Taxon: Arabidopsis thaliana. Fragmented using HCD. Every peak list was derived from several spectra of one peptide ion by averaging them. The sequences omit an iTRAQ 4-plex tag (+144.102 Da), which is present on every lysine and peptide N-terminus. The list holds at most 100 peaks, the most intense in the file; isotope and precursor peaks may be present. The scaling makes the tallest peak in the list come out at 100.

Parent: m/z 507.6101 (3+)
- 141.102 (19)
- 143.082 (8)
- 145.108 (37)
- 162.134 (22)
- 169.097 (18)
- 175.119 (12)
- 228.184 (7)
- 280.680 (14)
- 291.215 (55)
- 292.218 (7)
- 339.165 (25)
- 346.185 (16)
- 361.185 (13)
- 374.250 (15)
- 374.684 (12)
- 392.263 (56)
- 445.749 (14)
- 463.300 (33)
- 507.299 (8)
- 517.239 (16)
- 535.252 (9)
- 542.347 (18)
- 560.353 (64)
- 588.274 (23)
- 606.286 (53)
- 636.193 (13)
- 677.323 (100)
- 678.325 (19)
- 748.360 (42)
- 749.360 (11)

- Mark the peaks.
  291.215 y(1)+, 392.263 y(2)+, 463.300 y(3)+, 560.353 y(4)+, 280.680 y(4)++, 361.185 b(2)+, 535.252 b(4)+, 606.286 b(5)+, 677.323 b(6)+, 748.360 b(7)+, 374.250 y(2)-H2O+, 542.347 y(4)-H2O+, 517.239 b(4)-H2O+, 588.274 b(5)-H2O+, 141.102 internal AP-CO, 143.082 internal AA, 169.097 internal AP, 145.108 tag ion, 292.218 y(1)+ iso1, 678.325 b(6)+ iso1, 749.360 b(7)+ iso1

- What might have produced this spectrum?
  1. TDSSAAAAAAPATK | firm, 99%

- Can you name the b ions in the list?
  b2, b4, b5, b6 and b7.